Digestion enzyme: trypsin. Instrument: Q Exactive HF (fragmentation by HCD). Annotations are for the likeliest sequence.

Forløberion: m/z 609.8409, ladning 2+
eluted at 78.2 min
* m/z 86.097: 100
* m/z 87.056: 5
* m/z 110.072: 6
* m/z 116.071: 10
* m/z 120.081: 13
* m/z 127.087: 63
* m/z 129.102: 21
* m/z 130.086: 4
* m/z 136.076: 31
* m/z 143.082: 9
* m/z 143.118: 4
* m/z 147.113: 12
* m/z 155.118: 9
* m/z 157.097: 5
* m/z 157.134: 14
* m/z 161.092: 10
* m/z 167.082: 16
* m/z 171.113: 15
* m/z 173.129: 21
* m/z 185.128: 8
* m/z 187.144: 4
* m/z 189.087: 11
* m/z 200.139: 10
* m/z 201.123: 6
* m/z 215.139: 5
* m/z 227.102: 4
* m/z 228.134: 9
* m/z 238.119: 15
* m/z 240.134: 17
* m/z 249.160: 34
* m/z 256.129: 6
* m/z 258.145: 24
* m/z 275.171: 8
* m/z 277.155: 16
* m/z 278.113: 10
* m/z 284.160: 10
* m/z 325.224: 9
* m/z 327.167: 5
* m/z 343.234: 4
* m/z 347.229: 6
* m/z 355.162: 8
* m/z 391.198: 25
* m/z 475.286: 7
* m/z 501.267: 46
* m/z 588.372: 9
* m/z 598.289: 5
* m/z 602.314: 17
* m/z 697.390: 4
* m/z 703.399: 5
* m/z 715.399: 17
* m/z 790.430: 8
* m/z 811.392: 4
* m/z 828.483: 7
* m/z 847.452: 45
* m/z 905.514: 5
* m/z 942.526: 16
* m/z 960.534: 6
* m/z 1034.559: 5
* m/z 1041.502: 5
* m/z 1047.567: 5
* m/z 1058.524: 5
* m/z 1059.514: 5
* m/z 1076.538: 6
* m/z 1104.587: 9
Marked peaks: 86.097 imm L/I, 501.267 y4, 249.160 a2, 136.076 imm Y, 391.198 b3, 258.145 y2-NH3, 129.102 y1-H2O, 715.399 y6, 602.314 y5, 942.526 y8, 277.155 b2, 147.113 y1, 200.139 int. NI-CO, 278.113 int. YN, 228.134 int. NI, 355.162 int. PEQ, 275.171 y2, 828.483 y7, 87.056 imm N, 215.139 int. LT, 187.144 int. LT-CO, 227.102 int. PE, 130.086 y1-NH3, 697.390 y6-H2O
Plausible peptides:
  IYNILTPEQK | 0.99
Chemical formula: C56H91N13O17
Monoisotopic mass: 1217.6656 Da
Matched intensity: 51%
Cleavages seen: 7 of 9
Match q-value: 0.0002
Neutral mass: 1217.667 Da
Stretches of unproven order: I1-Y2, P7-E8